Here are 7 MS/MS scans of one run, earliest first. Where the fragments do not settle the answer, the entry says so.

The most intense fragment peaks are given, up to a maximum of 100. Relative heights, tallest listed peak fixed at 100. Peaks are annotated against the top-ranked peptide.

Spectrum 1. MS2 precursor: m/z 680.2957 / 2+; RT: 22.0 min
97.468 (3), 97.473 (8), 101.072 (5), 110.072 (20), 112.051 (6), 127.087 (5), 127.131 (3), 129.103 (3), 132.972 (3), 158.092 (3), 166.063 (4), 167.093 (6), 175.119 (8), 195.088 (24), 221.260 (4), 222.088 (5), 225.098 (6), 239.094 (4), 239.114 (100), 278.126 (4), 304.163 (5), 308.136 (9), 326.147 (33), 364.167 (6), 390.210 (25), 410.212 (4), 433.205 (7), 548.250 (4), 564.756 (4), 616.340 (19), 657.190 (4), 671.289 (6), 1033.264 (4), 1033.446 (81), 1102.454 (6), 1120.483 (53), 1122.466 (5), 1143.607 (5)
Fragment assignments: 175.12 -> y1 +R, 304.16 -> y2 +E, 433.21 -> y3 +E, 1033.45 -> y9, 1120.48 -> y10 +S, 239.11 -> b2 +TH, 326.15 -> b3 +S, 158.09 -> y1-NH3, 308.14 -> b3-H2O, 671.29 -> parent-NH3^2, 225.10 -> HS internal, 110.07 -> imm H
Proposed peptide: THSPATSEDEER via the M+1 peak, 90%
Chemical formula: C53H83N17O25
Monoisotopic mass: 1357.5746 Da
Matched intensity: 65%
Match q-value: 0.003
Species: Mus musculus
Stretches of unproven order: T1-H2, P4-D9

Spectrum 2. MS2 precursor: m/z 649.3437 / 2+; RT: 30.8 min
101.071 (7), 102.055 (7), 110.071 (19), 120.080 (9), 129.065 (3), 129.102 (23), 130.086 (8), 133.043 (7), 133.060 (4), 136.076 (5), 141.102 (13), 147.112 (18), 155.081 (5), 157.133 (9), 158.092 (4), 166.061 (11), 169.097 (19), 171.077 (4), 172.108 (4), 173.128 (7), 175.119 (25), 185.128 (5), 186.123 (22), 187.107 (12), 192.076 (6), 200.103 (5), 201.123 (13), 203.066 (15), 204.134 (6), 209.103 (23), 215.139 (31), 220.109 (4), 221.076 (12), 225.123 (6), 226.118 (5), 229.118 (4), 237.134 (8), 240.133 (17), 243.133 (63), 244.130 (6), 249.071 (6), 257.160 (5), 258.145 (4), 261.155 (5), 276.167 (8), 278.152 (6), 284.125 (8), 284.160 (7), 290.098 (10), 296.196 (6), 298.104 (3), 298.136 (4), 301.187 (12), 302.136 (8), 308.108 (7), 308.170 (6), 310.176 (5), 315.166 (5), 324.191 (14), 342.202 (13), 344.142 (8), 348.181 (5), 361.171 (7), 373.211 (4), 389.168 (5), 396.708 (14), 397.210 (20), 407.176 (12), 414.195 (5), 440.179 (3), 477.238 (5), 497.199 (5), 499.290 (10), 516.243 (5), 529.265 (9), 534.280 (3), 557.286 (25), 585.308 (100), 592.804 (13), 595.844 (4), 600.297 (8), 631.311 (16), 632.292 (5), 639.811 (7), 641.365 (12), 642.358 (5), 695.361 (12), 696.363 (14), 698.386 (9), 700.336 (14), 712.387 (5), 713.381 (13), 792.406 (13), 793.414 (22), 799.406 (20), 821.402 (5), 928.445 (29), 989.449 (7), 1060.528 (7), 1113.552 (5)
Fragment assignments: 175.12 -> y1 +R, 585.31 -> y5, 700.34 -> y6 +D, 799.41 -> y7 +V, 928.45 -> y8 +E, 1113.55 -> y9 +K[Carbamidomethyl], 557.29 -> y9^2, 592.80 -> y10^2 +A, 185.13 -> b2 +IA, 499.29 -> b4 +K[Carbamidomethyl]E, 713.38 -> b6 +VD, 158.09 -> y1-NH3, 793.41 -> b7-NH3, 397.21 -> b7-NH3^2, 157.13 -> a2, 344.14 -> EVD internal, 101.07 -> imm Q, 102.06 -> imm E
Proposed peptide: IAK[Carbamidomethyl]EVDPQGQR, 75%

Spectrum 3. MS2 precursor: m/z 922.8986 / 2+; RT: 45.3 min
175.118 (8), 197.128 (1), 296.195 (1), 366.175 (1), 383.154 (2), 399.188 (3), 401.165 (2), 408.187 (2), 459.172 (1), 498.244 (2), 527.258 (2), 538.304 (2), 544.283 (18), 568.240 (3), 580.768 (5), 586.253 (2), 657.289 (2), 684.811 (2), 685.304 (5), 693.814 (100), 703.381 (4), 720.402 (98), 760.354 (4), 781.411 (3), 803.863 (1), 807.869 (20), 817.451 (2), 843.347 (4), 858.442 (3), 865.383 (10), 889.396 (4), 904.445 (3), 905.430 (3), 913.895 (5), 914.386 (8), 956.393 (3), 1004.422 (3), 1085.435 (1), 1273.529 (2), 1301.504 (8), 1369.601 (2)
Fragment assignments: 175.12 -> y1 +R, 544.28 -> y5, 760.35 -> y7 +SE, 889.40 -> y8 +E, 1004.42 -> y9 +N[Deamidated], 580.77 -> y10^2 +R, 693.81 -> y12^2 +PE, 807.87 -> y14^2 +LD, 865.38 -> y15^2 +D, 459.17 -> b4, 956.39 -> b8, 1085.44 -> b9 +E, 1301.50 -> b11 +SE, 527.26 -> y5-NH3, 1369.60 -> y12-NH3, 684.81 -> y12-H2O^2, 685.30 -> y12-NH3^2, 913.90 -> parent-H2O^2, 914.39 -> parent-NH3^2
Proposed peptide: DDLDPERN[Deamidated]ESEPGSQR, 99%
Chemical formula: C72H113N23O34
Monoisotopic mass: 1843.7820 Da
Matched intensity: 59%
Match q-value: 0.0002
Species: Mus musculus
Stretches of unproven order: L3-D4, P5-E6, S10-E11, P12-Q15

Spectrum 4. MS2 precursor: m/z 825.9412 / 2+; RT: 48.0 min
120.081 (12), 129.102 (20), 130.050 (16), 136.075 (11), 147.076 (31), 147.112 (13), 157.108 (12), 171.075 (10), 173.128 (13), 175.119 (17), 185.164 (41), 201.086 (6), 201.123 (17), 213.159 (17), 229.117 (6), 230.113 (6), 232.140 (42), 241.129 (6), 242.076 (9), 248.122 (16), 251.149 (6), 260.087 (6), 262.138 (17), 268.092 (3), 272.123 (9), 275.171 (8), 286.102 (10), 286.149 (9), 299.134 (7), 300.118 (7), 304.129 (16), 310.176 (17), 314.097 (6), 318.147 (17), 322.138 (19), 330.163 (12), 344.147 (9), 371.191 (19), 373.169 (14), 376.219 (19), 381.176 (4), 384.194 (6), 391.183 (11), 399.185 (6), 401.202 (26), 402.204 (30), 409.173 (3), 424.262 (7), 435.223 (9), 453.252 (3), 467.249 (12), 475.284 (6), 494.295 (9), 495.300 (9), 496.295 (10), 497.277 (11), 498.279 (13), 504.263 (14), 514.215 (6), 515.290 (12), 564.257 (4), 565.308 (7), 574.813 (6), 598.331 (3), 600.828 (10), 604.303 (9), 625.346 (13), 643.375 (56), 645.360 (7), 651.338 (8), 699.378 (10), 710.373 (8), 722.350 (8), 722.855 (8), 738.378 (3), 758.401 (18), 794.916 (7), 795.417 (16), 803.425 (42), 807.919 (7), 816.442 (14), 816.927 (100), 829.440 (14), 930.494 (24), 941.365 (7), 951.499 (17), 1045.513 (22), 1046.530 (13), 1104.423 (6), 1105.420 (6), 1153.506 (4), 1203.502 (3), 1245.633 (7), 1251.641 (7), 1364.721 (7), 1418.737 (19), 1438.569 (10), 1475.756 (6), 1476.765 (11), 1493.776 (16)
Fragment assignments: 175.12 -> y1 +R, 232.14 -> y2 +G, 604.30 -> y6, 951.50 -> y9 +PHI, 1251.64 -> y13, 1364.72 -> y14 +I, 1493.78 -> y15 +E, 286.15 -> b2 +RE, 598.33 -> b6, 699.38 -> b7 +T, 467.25 -> b9^2 +PH, 1418.74 -> b14, 1475.76 -> b15 +G, 738.38 -> b15^2, 157.11 -> y1-H2O, 565.31 -> b11-H2O^2, 600.83 -> b12-H2O^2, 816.44 -> parent-H2O^2, 816.93 -> parent-NH3^2, 230.11 -> GAT internal, 272.12 -> AAE internal, 371.19 -> EIAG internal, 373.17 -> TAAE internal, 1476.77 -> b15 isotope
Proposed peptide: REIAGATPHITAAEGR via the M+1 peak, 99%
Chemical formula: C69H116N24O23
Monoisotopic mass: 1648.8645 Da
Matched intensity: 29%
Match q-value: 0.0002
Species: Mus musculus
Stretches of unproven order: A4-A6, P8-H9, T11-E14

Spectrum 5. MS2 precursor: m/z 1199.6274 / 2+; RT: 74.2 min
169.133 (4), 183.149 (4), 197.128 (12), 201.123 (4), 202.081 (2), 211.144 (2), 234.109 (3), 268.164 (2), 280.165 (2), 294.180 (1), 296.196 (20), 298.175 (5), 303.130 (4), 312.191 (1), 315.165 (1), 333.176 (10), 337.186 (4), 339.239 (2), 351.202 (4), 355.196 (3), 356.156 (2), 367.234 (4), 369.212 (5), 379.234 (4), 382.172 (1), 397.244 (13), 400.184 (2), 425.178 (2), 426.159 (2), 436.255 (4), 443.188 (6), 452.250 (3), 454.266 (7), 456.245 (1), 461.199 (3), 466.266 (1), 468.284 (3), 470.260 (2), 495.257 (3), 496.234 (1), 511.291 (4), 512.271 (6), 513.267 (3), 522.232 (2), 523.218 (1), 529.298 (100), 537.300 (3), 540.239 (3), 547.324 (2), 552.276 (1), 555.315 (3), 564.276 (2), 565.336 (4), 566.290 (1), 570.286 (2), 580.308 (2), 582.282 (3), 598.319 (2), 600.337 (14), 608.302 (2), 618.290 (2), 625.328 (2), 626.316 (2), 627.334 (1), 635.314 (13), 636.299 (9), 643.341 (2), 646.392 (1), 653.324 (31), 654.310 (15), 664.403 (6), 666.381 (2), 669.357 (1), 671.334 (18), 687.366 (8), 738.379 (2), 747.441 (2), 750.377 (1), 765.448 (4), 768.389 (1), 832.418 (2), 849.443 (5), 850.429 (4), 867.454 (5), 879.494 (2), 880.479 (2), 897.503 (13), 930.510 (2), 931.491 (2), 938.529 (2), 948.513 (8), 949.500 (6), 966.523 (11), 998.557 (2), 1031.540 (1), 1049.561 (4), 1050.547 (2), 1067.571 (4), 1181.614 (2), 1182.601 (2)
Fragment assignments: 495.26 -> y5, 566.29 -> y6 +A, 1067.57 -> y11, 1181.61 -> y13 +GG, 529.30 -> b5, 600.34 -> b6 +A, 880.48 -> b17^2, 1049.56 -> y11-H2O, 511.29 -> b5-H2O, 512.27 -> b5-NH3, 938.53 -> b9-H2O, 202.08 -> GGS internal
Proposed peptide: DTIKAALSRVC[Carbamidomethyl]GGSVFPAAGAGYK via the M+2 peak, 25%

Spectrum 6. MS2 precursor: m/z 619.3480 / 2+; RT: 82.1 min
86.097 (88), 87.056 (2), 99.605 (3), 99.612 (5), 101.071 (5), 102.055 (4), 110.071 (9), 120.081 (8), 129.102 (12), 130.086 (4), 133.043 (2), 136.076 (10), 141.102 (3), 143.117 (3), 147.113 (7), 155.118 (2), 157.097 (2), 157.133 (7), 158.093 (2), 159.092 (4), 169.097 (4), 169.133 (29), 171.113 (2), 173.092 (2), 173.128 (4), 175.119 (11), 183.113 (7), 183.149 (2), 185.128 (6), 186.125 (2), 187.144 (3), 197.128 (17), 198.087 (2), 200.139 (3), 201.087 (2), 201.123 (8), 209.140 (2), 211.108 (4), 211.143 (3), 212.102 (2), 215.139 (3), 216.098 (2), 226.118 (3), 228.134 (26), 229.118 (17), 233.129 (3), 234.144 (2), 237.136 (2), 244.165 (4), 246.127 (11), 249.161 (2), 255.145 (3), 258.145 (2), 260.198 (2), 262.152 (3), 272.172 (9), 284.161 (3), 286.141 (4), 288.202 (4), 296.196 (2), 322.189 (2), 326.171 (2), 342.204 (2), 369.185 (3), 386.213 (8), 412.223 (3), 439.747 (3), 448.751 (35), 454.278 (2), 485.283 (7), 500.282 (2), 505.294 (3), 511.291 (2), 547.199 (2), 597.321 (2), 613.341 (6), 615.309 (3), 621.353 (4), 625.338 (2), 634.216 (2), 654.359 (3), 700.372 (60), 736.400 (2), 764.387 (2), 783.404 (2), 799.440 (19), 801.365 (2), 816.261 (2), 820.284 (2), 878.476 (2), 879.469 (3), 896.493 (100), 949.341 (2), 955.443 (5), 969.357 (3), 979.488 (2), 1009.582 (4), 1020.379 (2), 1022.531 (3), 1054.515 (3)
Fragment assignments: 175.12 -> y1 +R, 272.17 -> y2 +P, 386.21 -> y3 +N, 485.28 -> y4 +V, 613.34 -> y5 +Q, 700.37 -> y6 +S, 799.44 -> y7 +V, 896.49 -> y8 +P, 448.75 -> y8^2, 1009.58 -> y9 +I, 505.29 -> y9^2, 229.12 -> b2 +LN[Deamidated], 342.20 -> b3 +I, 158.09 -> y1-NH3, 255.15 -> y2-NH3, 369.19 -> y3-NH3, 878.48 -> y8-H2O, 879.47 -> y8-NH3, 439.75 -> y8-H2O^2, 211.11 -> b2-H2O, 201.12 -> a2, 169.13 -> PV-CO internal, 183.15 -> IP-CO internal, 197.13 -> PV internal, 198.09 -> SQ-H2O internal, 200.14 -> QV-CO internal, 211.14 -> IP internal, 212.10 -> NP internal, 216.10 -> SQ internal, 228.13 -> QV internal, 284.16 -> PVS internal, 326.17 -> N[Deamidated]IP internal, 86.10 -> imm L/I, 87.06 -> imm N, 101.07 -> imm Q
Proposed peptide: LN[Deamidated]IPVSQVNPR, 98%
Chemical formula: C54H92N16O17
Monoisotopic mass: 1236.6826 Da
Matched intensity: 69%
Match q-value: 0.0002
Stretches of unproven order: L1-N2

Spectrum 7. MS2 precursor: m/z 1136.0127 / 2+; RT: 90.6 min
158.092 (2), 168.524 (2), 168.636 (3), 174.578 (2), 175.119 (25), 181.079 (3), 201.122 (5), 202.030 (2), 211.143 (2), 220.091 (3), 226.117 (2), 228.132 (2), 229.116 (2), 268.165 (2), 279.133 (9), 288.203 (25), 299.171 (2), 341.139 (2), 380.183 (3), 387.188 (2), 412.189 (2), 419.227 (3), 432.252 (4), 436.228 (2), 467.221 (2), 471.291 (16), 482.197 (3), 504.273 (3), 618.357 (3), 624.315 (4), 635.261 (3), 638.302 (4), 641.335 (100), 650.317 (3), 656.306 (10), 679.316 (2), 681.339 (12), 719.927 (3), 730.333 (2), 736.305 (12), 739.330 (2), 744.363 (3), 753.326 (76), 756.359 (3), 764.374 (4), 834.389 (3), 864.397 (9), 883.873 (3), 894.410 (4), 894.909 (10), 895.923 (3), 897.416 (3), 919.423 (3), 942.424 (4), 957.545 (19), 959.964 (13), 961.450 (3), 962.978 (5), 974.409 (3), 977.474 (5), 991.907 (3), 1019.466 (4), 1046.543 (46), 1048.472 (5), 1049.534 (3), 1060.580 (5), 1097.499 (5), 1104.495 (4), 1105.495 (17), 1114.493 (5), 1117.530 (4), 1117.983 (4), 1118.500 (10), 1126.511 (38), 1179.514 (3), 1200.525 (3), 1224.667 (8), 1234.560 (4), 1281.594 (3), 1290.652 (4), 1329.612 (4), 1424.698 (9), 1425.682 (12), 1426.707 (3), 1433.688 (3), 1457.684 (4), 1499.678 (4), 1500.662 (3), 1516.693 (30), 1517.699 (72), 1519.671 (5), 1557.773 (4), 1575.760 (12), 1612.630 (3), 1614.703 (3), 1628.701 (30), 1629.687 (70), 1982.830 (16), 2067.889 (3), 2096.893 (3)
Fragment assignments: 175.12 -> y1 +R, 288.20 -> y2 +L, 504.27 -> y4 +SE, 641.34 -> y5 +H, 756.36 -> y6 +D, 1234.56 -> y9 +YQ[Deamidated]W, 1517.70 -> y11 +PW, 894.91 -> y13^2 +RD, 482.20 -> b4, 638.30 -> b5 +R, 753.33 -> b6 +D, 1629.69 -> b12, 883.87 -> b13^2 +H, 1982.83 -> b15 +SE, 991.91 -> b15^2, 158.09 -> y1-NH3, 624.32 -> y5-NH3, 739.33 -> y6-NH3, 1499.68 -> y11-H2O, 1500.66 -> y11-NH3, 1614.70 -> y12-H2O, 736.31 -> b6-NH3, 1612.63 -> b12-NH3, 1126.51 -> parent-H2O^2
Proposed peptide: SQHERDPWYQ[Deamidated]WDHSELR via the M+1 peak, 90%
Chemical formula: C100H136N30O32
Monoisotopic mass: 2268.9937 Da
Matched intensity: 52%
Stretches of unproven order: S1-E4, P7-W8, Y9-W11, S14-E15

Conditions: The sample was obtained from Mus musculus. The sample: genotype: wild type. Digestion: trypsin. The fragmentation method was HCD, and the measurements were made on Q Exactive Plus.